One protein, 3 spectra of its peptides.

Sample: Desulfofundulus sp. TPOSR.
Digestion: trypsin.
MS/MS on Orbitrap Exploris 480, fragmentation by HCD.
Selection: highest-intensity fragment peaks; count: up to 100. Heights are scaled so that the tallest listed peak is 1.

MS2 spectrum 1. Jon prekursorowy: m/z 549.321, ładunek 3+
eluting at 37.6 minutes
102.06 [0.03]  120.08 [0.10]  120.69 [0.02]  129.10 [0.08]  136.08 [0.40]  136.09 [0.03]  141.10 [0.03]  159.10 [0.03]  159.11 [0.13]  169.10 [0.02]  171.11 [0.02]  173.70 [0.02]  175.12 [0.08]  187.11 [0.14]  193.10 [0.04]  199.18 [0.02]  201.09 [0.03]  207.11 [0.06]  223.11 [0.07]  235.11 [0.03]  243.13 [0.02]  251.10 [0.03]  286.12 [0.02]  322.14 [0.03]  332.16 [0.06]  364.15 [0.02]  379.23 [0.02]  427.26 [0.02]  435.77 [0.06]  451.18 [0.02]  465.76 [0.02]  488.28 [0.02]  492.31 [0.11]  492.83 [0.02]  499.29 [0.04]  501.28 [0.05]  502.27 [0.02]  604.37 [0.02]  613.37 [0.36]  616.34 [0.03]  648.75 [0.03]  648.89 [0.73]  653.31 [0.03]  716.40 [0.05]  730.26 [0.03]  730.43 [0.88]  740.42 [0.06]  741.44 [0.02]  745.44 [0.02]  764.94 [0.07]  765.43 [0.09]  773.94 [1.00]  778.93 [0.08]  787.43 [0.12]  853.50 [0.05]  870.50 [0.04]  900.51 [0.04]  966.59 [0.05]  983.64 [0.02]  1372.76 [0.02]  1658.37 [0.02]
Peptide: VSYAEILLNQAIRR
ID confidence: 0.99
Ions assigned:
mz,ion
102.06,imm E
136.08,imm Y
159.11,a2
169.10,b2-H2O
175.12,y1
187.11,b2
201.09,int AE
207.11,int YA-CO
223.11,int SY-CO
235.11,int YA
243.13,int EI
251.10,int SY
322.14,int SYA
332.16,b3-H2O
364.15,int YAE
379.23,y6++
427.26,y7-NH3++
435.77,y7++
451.18,int SYAE
492.31,y8++
604.37,y10-H2O++
613.37,y10++
648.89,y11++
730.43,y12++
740.42,y6-NH3
764.94,y13-H2O++
765.43,y13-NH3++
773.94,y13++
853.50,y7-NH3
966.59,y8-NH3

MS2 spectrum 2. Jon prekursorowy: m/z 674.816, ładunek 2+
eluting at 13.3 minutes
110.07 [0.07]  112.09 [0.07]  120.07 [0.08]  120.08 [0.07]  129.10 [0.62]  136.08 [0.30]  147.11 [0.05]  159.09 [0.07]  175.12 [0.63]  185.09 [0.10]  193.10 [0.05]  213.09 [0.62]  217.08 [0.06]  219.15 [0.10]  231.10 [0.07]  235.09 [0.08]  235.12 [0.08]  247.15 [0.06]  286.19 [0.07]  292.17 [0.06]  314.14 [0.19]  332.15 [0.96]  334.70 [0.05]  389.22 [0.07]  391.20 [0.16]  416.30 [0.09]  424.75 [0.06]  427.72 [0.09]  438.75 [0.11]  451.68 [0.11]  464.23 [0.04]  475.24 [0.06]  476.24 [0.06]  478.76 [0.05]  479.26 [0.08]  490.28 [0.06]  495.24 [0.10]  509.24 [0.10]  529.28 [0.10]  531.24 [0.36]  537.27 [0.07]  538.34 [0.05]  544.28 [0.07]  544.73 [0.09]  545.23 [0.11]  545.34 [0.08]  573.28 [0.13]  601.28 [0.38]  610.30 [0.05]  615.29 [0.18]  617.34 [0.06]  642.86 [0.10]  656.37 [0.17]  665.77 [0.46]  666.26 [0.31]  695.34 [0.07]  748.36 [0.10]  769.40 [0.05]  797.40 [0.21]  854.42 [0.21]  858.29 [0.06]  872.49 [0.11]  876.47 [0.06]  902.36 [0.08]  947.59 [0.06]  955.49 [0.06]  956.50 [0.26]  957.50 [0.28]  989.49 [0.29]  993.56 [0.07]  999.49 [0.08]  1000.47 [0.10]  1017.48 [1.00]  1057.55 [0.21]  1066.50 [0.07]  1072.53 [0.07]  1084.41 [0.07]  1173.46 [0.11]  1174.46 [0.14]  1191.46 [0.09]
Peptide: YGKDHPVGYPDT
ID confidence: 0.99
Ions assigned:
mz,ion
110.07,imm H
120.07,y1
136.08,imm Y
193.10,a2
217.08,y2-H2O
235.09,y2
314.14,y3-H2O
332.15,y3
427.72,b8++
509.24,b9++
573.28,a5
601.28,b5
615.29,b11++
748.36,y7
769.40,a7
797.40,b7
854.42,b8
989.49,a9
1017.48,b9

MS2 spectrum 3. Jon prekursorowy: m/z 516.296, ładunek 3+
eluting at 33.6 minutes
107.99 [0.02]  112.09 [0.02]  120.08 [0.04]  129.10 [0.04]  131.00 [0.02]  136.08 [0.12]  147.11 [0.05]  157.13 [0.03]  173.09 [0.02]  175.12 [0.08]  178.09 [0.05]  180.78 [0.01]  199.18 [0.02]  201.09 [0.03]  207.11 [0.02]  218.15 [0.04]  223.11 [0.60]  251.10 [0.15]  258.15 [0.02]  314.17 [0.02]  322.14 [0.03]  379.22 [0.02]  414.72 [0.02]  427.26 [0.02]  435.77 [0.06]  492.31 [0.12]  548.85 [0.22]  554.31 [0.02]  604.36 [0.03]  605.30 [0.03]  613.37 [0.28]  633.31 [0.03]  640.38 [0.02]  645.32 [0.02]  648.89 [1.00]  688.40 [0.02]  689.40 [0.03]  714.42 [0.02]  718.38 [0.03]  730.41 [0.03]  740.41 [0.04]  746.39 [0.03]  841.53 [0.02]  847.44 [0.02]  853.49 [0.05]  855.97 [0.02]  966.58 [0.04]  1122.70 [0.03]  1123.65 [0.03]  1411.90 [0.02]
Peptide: SYAEILLNQAIRR
ID confidence: 0.99
Ions assigned:
mz,ion
112.09,imm R-NH3
136.08,imm Y
173.09,int AE-CO
175.12,y1
201.09,int AE
223.11,a2
251.10,b2
314.17,int AEI
322.14,b3
379.22,y6++
427.26,y7-NH3++
435.77,y7++
492.31,y8++
548.85,y9++
604.36,y10-H2O++
613.37,y10++
640.38,y11-NH3++
648.89,y11++
730.41,y12++
740.41,y6-NH3
853.49,y7-NH3
966.58,y8-NH3

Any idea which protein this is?
CO-methylating acetyl-CoA synthase (SAMN02745219_00980, A0A1M6DN89, Desulfofundulus thermosubterraneus).

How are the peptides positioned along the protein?
VSYAEILLNQAIRR (36-49), SYAEILLNQAIRR (37-49), YGKDHPVGYPDT (50-61).

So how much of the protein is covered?
They cover 26 of 732 residues (4%).